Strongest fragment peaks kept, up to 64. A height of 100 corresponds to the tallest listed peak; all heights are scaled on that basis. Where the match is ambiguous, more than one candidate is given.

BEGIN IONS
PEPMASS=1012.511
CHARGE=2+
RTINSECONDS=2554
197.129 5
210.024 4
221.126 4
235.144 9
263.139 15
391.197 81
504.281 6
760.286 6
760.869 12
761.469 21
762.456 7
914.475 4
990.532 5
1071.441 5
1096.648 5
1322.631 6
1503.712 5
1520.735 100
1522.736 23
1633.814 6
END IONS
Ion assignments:
- 761.469: y7
- 990.532: y9
- 1322.631: y12
- 1520.735: y14
- 760.869: y14²⁺
- 1633.814: y15
- 263.139: b2
- 391.197: b3
- 504.281: b4
- 1503.712: y14-NH3
- 235.144: a2
- 197.129: internal-PV
Possible identities:
* YVQIPTTC[Carbamidomethyl]ANDPVGFTLK (uncertain)
* YVQLPTTC[Carbamidomethyl]ANDPVGFTLK (uncertain)
Precursor neutral mass: 2023.007 Da

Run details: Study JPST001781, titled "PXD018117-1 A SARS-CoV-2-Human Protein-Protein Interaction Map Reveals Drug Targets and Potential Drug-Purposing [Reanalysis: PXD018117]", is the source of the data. Proteolysis was carried out with trypsin. Data were collected on Q Exactive Plus.